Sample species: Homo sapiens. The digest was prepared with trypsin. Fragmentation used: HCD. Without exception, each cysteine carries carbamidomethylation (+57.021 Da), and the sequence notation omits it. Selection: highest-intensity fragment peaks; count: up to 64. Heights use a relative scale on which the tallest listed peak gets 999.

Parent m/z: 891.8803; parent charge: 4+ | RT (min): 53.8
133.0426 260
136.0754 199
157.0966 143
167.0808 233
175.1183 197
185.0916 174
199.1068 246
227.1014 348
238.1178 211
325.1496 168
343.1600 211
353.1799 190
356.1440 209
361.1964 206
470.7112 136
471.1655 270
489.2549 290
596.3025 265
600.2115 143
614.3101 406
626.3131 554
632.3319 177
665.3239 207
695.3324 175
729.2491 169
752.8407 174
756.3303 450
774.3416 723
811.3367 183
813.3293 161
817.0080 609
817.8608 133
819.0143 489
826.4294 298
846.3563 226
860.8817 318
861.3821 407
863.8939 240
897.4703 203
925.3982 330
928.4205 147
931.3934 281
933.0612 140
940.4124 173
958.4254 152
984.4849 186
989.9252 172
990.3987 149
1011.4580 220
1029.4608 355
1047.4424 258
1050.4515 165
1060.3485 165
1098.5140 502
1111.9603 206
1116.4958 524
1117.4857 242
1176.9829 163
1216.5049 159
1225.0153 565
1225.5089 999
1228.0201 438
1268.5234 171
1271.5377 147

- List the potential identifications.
  TGPTSGLCPSASPEEDEESEDYQNSASIHQWR [very strong]

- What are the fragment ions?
  175.1183 -> y1 +R, 361.1964 -> y2 +W, 489.2549 -> y3 +Q, 626.3131 -> y4 +H, 826.4294 -> y6 +SI, 897.4703 -> y7 +A, 695.3324 -> y11 2+, 752.8407 -> y12 2+ +D, 860.8817 -> y14 2+ +SE, 925.3982 -> y15 2+ +E, 989.9252 -> y16 2+ +E, 1047.4424 -> y17 2+ +D, 1111.9603 -> y18 2+ +E, 1225.0153 -> y20 2+ +PE, 817.0080 -> y20 3+, 1268.5234 -> y21 2+ +S, 614.3101 -> b7, 774.3416 -> b8 +C, 958.4254 -> b10 +PS, 1029.4608 -> b11 +A, 1116.4958 -> b12 +S, 1216.5049 -> y20-NH3 2+, 238.1178 -> b3-H2O, 596.3025 -> b7-H2O, 756.3303 -> b8-H2O, 940.4124 -> b10-H2O, 1011.4580 -> b11-H2O, 157.0966 -> int PS-CO, 167.0808 -> int PS-H2O, 185.0916 -> int PS, 199.1068 -> int PT, 227.1014 -> int PE, 343.1600 -> int GPTS, 356.1440 -> int PEE, 600.2115 -> int PEEDE, 729.2491 -> int PEEDEE, 133.0426 -> Imm-C(cam), 136.0754 -> Imm-Y, 861.3821 -> y14 2+ M+1, 1225.5089 -> y20 2+ M+1

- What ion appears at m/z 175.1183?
  The ion at m/z 175.1183 is y1, corresponding to the last residue (R), charge 1+.